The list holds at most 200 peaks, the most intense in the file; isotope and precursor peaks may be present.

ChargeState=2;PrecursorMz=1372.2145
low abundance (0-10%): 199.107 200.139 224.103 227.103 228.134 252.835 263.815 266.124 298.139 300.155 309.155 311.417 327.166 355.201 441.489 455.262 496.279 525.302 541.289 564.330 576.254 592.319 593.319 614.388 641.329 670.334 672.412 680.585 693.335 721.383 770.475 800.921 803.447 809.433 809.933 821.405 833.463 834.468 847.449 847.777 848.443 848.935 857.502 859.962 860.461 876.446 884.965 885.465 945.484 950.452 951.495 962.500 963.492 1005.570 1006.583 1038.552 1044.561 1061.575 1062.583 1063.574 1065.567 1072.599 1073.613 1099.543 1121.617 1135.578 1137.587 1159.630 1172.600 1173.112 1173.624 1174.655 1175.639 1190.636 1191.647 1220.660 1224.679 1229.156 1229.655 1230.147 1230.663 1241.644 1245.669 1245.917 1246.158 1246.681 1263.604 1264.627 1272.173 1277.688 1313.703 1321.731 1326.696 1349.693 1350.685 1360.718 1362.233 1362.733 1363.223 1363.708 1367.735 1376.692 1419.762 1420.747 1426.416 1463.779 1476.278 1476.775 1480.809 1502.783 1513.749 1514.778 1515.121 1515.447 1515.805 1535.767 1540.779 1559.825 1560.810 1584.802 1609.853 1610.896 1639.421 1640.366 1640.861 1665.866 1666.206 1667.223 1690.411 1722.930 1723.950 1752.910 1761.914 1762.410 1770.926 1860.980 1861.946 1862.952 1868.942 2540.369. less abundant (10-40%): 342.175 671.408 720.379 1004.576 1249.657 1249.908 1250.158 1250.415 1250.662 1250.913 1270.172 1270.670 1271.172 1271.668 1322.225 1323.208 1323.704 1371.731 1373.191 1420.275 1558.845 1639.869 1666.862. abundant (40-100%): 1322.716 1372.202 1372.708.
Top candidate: C(+39.99)LHSLVQEALELHASPEAVSLISTR
Probability: 40%
Could also be: none found
Fragment annotation:
- 1072.599: y10
- 1159.630: y11
- 1367.735: y13
- 1480.809: y14
- 1609.853: y15
- 1722.930: y16
- 1175.639: y22++
- 693.335: b6
- 821.405: b7
- 950.452: b8
- 1263.604: b11
- 1376.692: b12
- 1513.749: b13
- 1584.802: b14
- 1349.693: y13-H2O
- 1463.779: y14-NH3
- 576.254: b5-H2O
- 1372.202: precursor++
- 1350.685: y13-H2O M+1
- 1372.708: precursor++ M+1

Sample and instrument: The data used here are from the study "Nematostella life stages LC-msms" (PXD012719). The sample was sourced from Nematostella vectensis. Digestion protease: trypsin. MS2 spectra: HCD, acquired on Q Exactive.